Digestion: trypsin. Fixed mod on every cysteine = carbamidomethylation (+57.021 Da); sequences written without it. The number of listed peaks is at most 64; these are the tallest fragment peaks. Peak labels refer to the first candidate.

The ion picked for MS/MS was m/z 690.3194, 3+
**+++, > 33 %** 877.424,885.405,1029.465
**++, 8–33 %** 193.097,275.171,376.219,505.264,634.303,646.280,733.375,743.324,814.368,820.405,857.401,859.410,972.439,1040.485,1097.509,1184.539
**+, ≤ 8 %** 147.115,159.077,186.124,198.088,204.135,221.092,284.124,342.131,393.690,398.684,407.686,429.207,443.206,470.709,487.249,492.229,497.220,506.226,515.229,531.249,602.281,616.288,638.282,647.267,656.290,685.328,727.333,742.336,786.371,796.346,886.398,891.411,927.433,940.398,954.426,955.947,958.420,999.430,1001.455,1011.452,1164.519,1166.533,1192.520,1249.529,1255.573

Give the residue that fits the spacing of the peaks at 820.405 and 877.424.
The gap equals 57.019 and corresponds to glycine (G), which has a residue mass of 57.021.

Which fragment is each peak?
147.115 -> y1 | 204.135 -> y2 | 275.171 -> y3 | 376.219 -> y4 | 505.264 -> y5 | 634.303 -> y6 | 733.375 -> y7 | 820.405 -> y8 | 877.424 -> y9 | 1040.485 -> y10 | 1097.509 -> y11 | 1184.539 -> y12 | 1255.573 -> y13 | 891.411 -> y18 2+ | 955.947 -> y19 2+ | 159.077 -> b2 | 531.249 -> b5 | 646.280 -> b6 | 743.324 -> b7 | 814.368 -> b8 | 407.686 -> b8 2+ | 885.405 -> b9 | 443.206 -> b9 2+ | 972.439 -> b10 | 1029.465 -> b11 | 515.229 -> b11 2+ | 1192.520 -> b12 | 1249.529 -> b13 | 186.124 -> y2-H2O | 487.249 -> y5-H2O | 616.288 -> y6-H2O | 859.410 -> y9-H2O | 1166.533 -> y12-H2O | 796.346 -> b8-H2O | 398.684 -> b8-H2O 2+ | 954.426 -> b10-H2O | 1011.452 -> b11-H2O | 506.226 -> b11-H2O 2+ | 786.371 -> a8 | 1164.519 -> a12 | 193.097 -> int(GY-CO) | 221.092 -> int(GY) | 284.124 -> int(DPA)

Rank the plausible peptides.
  ASESRDPAASGYGSVEETAGK (confidence 99%)

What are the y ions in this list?
y1, y2, y3, y4, y5, y6, y7, y8, y9, y10, y11, y12, y13, y18 and y19.

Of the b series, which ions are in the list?
b2, b5, b6, b7, b8, b9, b10, b11, b12 and b13.

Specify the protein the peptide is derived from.
Uncharacterized protein (SMACR_03041, A0A8S8ZVW5), residues 67 to 87.

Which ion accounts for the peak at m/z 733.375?
At m/z 733.375: y7, corresponding to the last 7 residues (VEETAGK), charge 1+.